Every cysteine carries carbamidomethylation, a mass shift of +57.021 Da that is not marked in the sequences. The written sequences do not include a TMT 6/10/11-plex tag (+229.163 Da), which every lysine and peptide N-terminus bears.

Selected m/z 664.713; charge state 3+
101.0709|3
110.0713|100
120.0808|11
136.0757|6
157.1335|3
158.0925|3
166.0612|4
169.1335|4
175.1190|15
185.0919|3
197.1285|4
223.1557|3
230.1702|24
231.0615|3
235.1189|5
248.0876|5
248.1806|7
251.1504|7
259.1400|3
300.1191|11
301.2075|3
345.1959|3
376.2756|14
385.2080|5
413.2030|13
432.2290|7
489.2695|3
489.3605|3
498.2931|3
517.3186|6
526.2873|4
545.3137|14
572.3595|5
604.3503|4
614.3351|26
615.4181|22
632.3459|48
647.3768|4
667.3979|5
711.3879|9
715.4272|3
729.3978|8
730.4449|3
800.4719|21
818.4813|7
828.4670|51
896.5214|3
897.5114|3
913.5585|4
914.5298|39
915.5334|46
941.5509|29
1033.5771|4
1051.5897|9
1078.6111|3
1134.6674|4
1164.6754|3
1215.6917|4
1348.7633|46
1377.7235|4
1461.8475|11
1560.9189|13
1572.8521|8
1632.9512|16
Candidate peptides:
1. DSLSPVLHPSDLILTR 0.99
Mods: only the fixed ones
Elemental formula: C86[13C]4H151N22[15N]O27
Share of listed intensity explained: 71%
Bonds covered: 11 of 15
Taxon: Homo sapiens
Order taken from the database: P9-S10, L12-T15
Marked peaks:
| m/z | ion |
|---|---|
| 175.12 | y1+ |
| 615.42 | y5+ |
| 730.44 | y6+ |
| 914.53 | y8+ |
| 1051.59 | y9+ |
| 1164.68 | y10+ |
| 1560.92 | y14+ |
| 345.20 | b1+ |
| 432.23 | b2+ |
| 545.31 | b3+ |
| 632.35 | b4+ |
| 729.40 | b5+ |
| 828.47 | b6+ |
| 941.55 | b7+ |
| 1078.61 | b8+ |
| 1377.72 | b11+ |
| 158.09 | y1-NH3+ |
| 259.14 | y2-NH3+ |
| 896.52 | y8-H2O+ |
| 897.51 | y8-NH3+ |
| 1033.58 | y9-H2O+ |
| 614.34 | b4-H2O+ |
| 711.39 | b5-H2O+ |
| 517.32 | a3+ |
| 604.35 | a4+ |
| 800.47 | a6+ |
| 913.56 | a7+ |
| 169.13 | int. PV-CO |
| 185.09 | int. SP |
| 197.13 | int. PV |
| 223.16 | int. LH-CO |
| 235.12 | int. HP |
| 251.15 | int. LH |
| 300.12 | int. PSD |
| 385.21 | int. SLSP |
| 413.20 | int. PSDL |
| 526.29 | int. PSDLI |
| 110.07 | H immonium |
| 230.17 | whole tag |

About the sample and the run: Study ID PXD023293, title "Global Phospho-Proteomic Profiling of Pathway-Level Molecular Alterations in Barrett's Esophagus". The sample material stems from Homo sapiens. Recorded for this sample: material: esophageal biopsy; multiplexed: Barrett's esophagus, paired adjacent normal and non-Barrett's control biopsies. Cleaved with trypsin. Source instrument: Q Exactive HF-X. Fragment peaks have been charge-reduced to 1+ wherever their charge could be determined.